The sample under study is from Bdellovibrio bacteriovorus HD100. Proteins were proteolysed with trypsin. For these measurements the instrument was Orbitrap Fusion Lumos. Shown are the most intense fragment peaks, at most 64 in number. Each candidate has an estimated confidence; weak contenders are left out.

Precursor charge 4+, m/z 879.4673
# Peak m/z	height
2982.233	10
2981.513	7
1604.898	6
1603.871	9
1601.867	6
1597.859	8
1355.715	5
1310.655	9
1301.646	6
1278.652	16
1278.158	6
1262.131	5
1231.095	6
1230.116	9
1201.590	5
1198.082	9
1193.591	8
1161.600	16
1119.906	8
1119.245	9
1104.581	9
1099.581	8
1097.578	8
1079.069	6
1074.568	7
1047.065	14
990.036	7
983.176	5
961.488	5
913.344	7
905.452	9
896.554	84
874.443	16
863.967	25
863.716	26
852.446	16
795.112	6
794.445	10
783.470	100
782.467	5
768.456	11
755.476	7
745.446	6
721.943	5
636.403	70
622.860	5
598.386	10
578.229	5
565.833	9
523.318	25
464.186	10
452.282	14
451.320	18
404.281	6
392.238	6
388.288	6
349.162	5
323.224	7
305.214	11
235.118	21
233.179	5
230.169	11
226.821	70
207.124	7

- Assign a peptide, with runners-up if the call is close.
  1. [TMTpro]-FAIFIPHNDNGYDEAK[TMTpro]IESM[Oxidation]FK[TMTpro] | confident, 99%

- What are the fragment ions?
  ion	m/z
y1	451.320
y2	598.386
y5	961.488
b1	452.282
b2	523.318
b3	636.403
b4	783.470
b5	896.554
b7^2+	565.833
b8^2+	622.860
y4-CH4SO	768.456
y17-NH3^2+	1301.646
a4	755.476
internal PH-CO	207.124
internal PH	235.118
internal PHN	349.162
internal PHND	464.186
internal PHNDN	578.229
whole tag	305.214

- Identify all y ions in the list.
  y1, y2 and y5.